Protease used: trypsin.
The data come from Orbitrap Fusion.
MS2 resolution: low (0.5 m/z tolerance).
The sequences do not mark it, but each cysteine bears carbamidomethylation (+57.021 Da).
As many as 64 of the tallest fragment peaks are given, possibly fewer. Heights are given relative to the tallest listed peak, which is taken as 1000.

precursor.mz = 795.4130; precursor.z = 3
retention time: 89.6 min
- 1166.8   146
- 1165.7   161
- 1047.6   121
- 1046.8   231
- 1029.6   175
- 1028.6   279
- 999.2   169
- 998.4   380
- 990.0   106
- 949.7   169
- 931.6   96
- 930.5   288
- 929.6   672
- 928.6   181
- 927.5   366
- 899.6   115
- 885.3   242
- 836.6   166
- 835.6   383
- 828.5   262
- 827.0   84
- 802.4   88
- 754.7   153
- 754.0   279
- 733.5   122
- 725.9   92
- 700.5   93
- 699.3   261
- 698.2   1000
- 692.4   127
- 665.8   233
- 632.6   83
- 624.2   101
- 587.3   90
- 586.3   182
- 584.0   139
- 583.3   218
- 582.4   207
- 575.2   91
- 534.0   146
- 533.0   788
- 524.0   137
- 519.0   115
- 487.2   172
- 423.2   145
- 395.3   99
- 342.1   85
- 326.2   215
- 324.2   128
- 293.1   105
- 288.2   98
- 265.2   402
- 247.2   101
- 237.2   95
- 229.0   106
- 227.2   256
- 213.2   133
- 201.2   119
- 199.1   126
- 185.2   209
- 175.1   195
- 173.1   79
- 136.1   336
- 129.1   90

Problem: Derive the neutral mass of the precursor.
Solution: With 1.00728 as the proton mass, (m/z − 1.00728) × 3 = 2383.217 Da.

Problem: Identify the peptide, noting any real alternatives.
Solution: EYPPEVYGGAGVHVTELVAQLR (0.99)

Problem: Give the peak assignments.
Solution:
175.1 y1
288.2 y2
586.3 y5
828.5 y7
929.6 y8
1028.6 y9
1165.7 y10
583.3 y10^2+
725.9 y14^2+
754.0 y15^2+
835.6 y16^2+
885.3 y17^2+
998.4 y19^2+
1046.8 y20^2+
698.2 y20^3+
293.1 b2
265.2 a2
487.2 y4 or b4
949.7 y18^2+ or b18^2+
136.1 imm Y
587.3 y5 isotope
930.5 y8 isotope
1029.6 y9 isotope
1166.8 y10 isotope

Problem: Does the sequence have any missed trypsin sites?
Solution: There are none.

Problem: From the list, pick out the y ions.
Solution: y1, y2, y5, y7, y8, y9, y10, y14, y15, y16, y17, y19 and y20.

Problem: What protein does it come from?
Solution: Alpha-maltose-1-phosphate synthase (glgM, A0R2E2), residues 9 to 30.